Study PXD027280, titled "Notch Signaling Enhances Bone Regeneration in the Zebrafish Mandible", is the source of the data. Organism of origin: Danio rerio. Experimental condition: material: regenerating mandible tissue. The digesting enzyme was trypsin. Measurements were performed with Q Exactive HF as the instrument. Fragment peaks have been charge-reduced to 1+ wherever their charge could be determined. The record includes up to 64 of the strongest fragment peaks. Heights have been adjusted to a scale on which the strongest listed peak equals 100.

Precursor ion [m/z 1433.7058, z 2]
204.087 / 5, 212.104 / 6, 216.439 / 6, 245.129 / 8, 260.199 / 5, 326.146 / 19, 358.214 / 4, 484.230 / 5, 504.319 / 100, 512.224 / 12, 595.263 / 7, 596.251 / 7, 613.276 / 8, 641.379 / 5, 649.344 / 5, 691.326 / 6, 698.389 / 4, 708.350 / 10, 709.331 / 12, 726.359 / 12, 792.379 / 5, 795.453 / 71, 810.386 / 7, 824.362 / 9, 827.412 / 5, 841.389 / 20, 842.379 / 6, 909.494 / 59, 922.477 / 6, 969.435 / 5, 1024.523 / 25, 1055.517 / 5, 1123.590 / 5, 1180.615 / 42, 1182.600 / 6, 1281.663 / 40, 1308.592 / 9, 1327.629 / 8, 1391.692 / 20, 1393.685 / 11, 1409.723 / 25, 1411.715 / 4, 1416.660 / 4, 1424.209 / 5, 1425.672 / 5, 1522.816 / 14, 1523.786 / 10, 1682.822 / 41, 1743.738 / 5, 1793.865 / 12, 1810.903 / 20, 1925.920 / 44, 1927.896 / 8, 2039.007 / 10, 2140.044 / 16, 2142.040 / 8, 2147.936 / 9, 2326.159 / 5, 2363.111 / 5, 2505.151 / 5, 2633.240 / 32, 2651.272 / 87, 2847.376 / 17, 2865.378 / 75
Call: LTPNNWTLDQC[+57.0215]IQTGVDNPGHPFIK selected as M+1
Estimated confidence: secure, 99%
Runners-up: n/a
Elemental formula: C127H193N35O39S
Monoisotopic mass: 2864.3916 Da
Intensity explained: 72%
Cleavages seen: 17 of 24
Protein's organism: Danio rerio
Measured neutral mass: 2865.397 Da (M+1 peak)
Order not shown by the fragments: L1-T2, P3-W6, P19-G20, P22-F23, I24-K25
Interpreted peaks:
204.087 / 5 [none], 212.104 / 6 [int PN], 216.439 / 6 [none], 245.129 / 8 [int PF], 260.199 / 5 [y2], 326.146 / 19 [int PNN], 358.214 / 4 [int PFI], 484.230 / 5 [none], 504.319 / 100 [y4], 512.224 / 12 [int PNNW], 595.263 / 7 [none], 596.251 / 7 [none], 613.276 / 8 [int PNNWT], 641.379 / 5 [y5], 649.344 / 5 [int PGHPFI], 691.326 / 6 [none], 698.389 / 4 [none], 708.350 / 10 [b6-H2O], 709.331 / 12 [b6-NH3], 726.359 / 12 [b6], 792.379 / 5 [none], 795.453 / 71 [y7], 810.386 / 7 [b7-NH3], 824.362 / 9 [none], 827.412 / 5 [b7], 841.389 / 20 [none], 842.379 / 6 [none], 909.494 / 59 [y8], 922.477 / 6 [b8-H2O], 969.435 / 5 [none], 1024.523 / 25 [y9], 1055.517 / 5 [b9], 1123.590 / 5 [y10], 1180.615 / 42 [y11], 1182.600 / 6 [none], 1281.663 / 40 [y12], 1308.592 / 9 [none], 1327.629 / 8 [none], 1391.692 / 20 [none], 1393.685 / 11 [none], 1409.723 / 25 [y13], 1411.715 / 4 [none], 1416.660 / 4 [none], 1424.209 / 5 [precursor-H2O++], 1425.672 / 5 [none], 1522.816 / 14 [y14], 1523.786 / 10 [none], 1682.822 / 41 [y15], 1743.738 / 5 [none], 1793.865 / 12 [y16-NH3], 1810.903 / 20 [y16], 1925.920 / 44 [y17], 1927.896 / 8 [none], 2039.007 / 10 [y18], 2140.044 / 16 [y19], 2142.040 / 8 [none], 2147.936 / 9 [none], 2326.159 / 5 [none], 2363.111 / 5 [none], 2505.151 / 5 [none], 2633.240 / 32 [y23-H2O], 2651.272 / 87 [y23], 2847.376 / 17 [none], 2865.378 / 75 [none]